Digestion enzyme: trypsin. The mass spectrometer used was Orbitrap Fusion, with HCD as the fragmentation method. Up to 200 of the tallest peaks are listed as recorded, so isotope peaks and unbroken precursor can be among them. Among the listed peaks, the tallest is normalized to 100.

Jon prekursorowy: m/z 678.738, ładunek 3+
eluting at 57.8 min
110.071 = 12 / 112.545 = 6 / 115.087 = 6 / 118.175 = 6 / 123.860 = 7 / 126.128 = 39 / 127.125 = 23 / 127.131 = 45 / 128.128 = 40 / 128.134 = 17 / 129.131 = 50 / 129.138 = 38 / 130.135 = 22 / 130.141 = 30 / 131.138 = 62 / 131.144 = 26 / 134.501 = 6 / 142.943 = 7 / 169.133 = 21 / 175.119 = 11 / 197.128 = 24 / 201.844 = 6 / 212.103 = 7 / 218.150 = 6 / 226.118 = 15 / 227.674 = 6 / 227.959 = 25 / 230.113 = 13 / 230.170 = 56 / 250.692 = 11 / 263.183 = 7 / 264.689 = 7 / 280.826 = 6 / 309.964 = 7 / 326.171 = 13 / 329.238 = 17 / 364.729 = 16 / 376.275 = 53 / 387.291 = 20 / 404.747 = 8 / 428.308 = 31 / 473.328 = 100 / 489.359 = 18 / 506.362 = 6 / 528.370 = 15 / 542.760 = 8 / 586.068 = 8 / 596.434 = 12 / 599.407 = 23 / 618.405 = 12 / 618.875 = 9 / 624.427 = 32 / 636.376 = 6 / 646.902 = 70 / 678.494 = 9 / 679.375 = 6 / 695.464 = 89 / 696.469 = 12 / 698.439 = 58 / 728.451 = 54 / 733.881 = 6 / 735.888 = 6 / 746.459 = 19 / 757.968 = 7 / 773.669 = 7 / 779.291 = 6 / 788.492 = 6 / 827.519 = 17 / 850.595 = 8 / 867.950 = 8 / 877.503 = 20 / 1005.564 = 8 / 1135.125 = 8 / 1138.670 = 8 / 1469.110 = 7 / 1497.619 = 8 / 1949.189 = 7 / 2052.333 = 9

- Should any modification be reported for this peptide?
  Yes. To be listed: a TMT 6/10/11-plex tag on the N-terminus and a TMT 6/10/11-plex tag on K15.

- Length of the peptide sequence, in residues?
  It has 15 residues.

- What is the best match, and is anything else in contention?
  (tmt)-VVPVAPVESTQPQPK(tmt)
Probability correct: 0.99

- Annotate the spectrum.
  m/z 126.128: reporter ion
m/z 127.125: reporter ion
m/z 127.131: reporter ion
m/z 128.128: reporter ion
m/z 128.134: reporter ion
m/z 129.131: reporter ion
m/z 129.138: reporter ion
m/z 130.135: reporter ion
m/z 130.141: reporter ion
m/z 131.138: reporter ion
m/z 131.144: reporter ion
m/z 230.170: cleaved tag
m/z 326.171: int. PVE
m/z 329.238: b1
m/z 376.275: y1
m/z 428.308: b2
m/z 473.328: y2
m/z 596.434: a4
m/z 624.427: b4
m/z 695.464: b5
m/z 696.469: b5 M+1
m/z 698.439: y4

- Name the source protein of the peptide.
  Reticulon-like protein (Rtnl1, E1JHT6), residues 371 to 385; number of other genes with the same peptide: 1.

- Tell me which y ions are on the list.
  y1, y2 and y4.

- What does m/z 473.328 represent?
  m/z 473.328 is assigned as y2, that is, the last 2 residues (PK), charge 1+.

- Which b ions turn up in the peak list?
  b1, b2, b4 and b5.